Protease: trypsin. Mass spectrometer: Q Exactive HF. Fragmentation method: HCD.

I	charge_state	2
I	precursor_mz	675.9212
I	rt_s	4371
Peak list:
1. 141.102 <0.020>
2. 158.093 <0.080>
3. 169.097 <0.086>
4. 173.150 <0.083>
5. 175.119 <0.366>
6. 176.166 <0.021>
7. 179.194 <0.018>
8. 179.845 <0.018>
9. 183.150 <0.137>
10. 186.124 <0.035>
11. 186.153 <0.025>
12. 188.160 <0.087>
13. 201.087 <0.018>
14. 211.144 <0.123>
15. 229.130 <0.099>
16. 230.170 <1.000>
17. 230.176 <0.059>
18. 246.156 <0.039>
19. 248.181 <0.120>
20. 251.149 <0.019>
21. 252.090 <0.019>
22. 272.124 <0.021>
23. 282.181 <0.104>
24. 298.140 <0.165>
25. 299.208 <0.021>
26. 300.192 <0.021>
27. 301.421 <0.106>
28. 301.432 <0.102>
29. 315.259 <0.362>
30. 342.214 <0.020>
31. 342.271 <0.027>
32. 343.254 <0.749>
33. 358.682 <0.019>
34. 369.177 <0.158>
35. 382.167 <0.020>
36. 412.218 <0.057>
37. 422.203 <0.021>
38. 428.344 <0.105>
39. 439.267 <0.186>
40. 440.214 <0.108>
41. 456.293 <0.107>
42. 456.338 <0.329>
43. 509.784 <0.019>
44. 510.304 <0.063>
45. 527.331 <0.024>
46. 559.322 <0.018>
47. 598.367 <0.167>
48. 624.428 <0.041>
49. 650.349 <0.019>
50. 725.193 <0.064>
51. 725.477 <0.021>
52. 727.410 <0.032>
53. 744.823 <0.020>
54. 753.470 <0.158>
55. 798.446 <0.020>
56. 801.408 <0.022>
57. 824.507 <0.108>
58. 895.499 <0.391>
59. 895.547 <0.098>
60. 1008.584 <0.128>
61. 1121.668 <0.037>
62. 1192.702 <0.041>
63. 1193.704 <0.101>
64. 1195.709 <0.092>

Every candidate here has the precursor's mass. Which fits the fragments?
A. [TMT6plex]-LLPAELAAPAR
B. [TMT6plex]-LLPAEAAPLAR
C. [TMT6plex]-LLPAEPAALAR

Result: B, [TMT6plex]-LLPAEAAPLAR.

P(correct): 0.99
Peaks accounted for:
- 175.119: y1 +R
- 246.156: y2 +A
- 456.293: y4 +PL
- 527.331: y5 +A
- 598.367: y6 +A
- 727.410: y7 +E
- 798.446: y8 +A
- 895.499: y9 +P
- 1008.584: y10 +L
- 343.254: b1 +[TMT6plex]-L
- 456.338: b2 +L
- 624.428: b4 +PA
- 753.470: b5 +E
- 824.507: b6 +A
- 895.547: b7 +A
- 158.093: y1-NH3
- 229.130: y2-NH3
- 342.214: y3-NH3
- 439.267: y4-NH3
- 510.304: y5-NH3
- 315.259: a1
- 428.344: a2
- 725.477: a5
- 141.102: int(PA-CO)
- 169.097: int(PA)
- 183.150: int(LP-CO)
- 201.087: int(AE)
- 211.144: int(LP)
- 272.124: int(AEA)
- 282.181: int(LPA)
- 298.140: int(PAE)
- 369.177: int(PAEA)
- 440.214: int(PAEAA)
- 230.170: whole tag